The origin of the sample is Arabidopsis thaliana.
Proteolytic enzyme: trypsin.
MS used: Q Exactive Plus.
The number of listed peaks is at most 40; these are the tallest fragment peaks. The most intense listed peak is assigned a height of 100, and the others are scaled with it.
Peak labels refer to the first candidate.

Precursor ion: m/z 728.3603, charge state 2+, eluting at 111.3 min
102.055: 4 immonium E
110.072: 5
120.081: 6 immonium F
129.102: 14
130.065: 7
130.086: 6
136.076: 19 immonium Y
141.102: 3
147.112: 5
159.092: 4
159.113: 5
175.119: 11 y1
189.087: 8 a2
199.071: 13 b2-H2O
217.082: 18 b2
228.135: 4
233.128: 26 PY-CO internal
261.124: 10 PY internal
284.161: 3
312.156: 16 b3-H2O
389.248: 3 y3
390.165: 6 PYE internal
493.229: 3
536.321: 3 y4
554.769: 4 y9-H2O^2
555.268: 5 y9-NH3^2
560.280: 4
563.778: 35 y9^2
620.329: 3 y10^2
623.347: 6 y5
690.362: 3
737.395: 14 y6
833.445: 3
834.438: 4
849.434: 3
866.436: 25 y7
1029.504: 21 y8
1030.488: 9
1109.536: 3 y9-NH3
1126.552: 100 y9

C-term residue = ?
Residue: arginine (R).

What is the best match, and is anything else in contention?
DTIPYENSFLTR
Match probability: 0.99
Other candidates: none

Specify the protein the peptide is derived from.
Kinesin-like protein KIN-14B (KIN14B, Q9FKP4), residues 400 to 411; number of other genes with the same peptide: 5.

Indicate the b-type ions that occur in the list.
b2.

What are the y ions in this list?
y1, y3, y4, y5, y6, y7, y8, y9 and y10.

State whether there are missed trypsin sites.
The peptide contains none.